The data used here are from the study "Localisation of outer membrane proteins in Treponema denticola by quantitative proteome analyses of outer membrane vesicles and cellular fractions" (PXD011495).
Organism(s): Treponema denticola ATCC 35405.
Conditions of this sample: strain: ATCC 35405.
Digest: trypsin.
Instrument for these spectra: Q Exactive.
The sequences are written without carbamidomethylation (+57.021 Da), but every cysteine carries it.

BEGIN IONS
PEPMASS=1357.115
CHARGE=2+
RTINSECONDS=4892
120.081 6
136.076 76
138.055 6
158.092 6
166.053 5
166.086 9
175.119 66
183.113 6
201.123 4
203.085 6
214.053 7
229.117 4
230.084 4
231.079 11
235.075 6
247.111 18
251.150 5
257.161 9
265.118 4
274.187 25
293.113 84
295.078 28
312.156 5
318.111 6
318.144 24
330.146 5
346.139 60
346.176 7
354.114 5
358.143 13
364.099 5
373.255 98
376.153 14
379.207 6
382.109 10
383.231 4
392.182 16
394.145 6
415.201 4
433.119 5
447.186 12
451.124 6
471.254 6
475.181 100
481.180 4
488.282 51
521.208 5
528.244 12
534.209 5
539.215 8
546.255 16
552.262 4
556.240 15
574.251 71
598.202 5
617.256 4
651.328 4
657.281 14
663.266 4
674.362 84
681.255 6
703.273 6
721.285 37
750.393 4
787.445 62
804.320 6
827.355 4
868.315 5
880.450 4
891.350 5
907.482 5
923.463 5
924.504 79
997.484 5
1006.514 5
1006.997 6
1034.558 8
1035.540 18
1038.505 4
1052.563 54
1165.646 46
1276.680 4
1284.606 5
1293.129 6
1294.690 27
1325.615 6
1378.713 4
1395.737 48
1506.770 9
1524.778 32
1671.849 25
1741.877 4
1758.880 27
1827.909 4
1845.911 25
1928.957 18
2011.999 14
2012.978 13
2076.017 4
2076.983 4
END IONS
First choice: [Gln->pyro-Glu]-QAYEVM[Oxidation]M[Oxidation]SSFETEIQHLWDVVR
Est. probability: 99%
Modifications: cyclisation to pyroglutamate on the N-terminus, oxidation on M6 and oxidation on M7 | Formula: C120H177N29O39S2 | Theoretical neutral mass: 2712.2200 Da | Intensity explained: 86% | Cleavages seen: 19 of 21 | Species: Treponema denticola | Residues whose order the peaks leave open: Q1-Y3
Labelled peaks: 175.119 -> y1, 274.187 -> y2, 373.255 -> y3, 488.282 -> y4, 674.362 -> y5, 787.445 -> y6, 924.504 -> y7, 1052.563 -> y8, 1165.646 -> y9, 1294.690 -> y10, 1395.737 -> y11, 1524.778 -> y12, 1671.849 -> y13, 1758.880 -> y14, 1845.911 -> y15, 923.463 -> y15++, 346.139 -> b3, 475.181 -> b4, 574.251 -> b5, 721.285 -> b6, 868.315 -> b7, 158.092 -> y1-NH3, 257.161 -> y2-NH3, 471.254 -> y4-NH3, 907.482 -> y7-NH3, 1034.558 -> y8-H2O, 1035.540 -> y8-NH3, 1276.680 -> y10-H2O, 1378.713 -> y11-NH3, 1506.770 -> y12-H2O, 1827.909 -> y15-H2O, 1928.957 -> y16-CH4SO, 556.240 -> b5-H2O, 703.273 -> b6-H2O, 804.320 -> b7-CH4SO, 891.350 -> b8-CH4SO, 318.144 -> a3, 447.186 -> a4, 546.255 -> a5, 201.123 -> int EV-CO, 229.117 -> int EV, 235.075 -> int M[Oxidation]S, 247.111 -> int VM[Oxidation], 251.150 -> int HL, 265.118 -> int YE-CO, 293.113 -> int YE, 295.078 -> int M[Oxidation]M[Oxidation], 358.143 -> int EVM[Oxidation]-H2O, 364.099 -> int M[Oxidation]M[Oxidation]S-H2O, 376.153 -> int EVM[Oxidation], 379.207 -> int IQH, 382.109 -> int M[Oxidation]M[Oxidation]S, 392.182 -> int YEV, 394.145 -> int VM[Oxidation]M[Oxidation], 481.180 -> int VM[Oxidation]M[Oxidation]S, 539.215 -> int YEVM[Oxidation], 120.081 -> immonium F, 136.076 -> immonium Y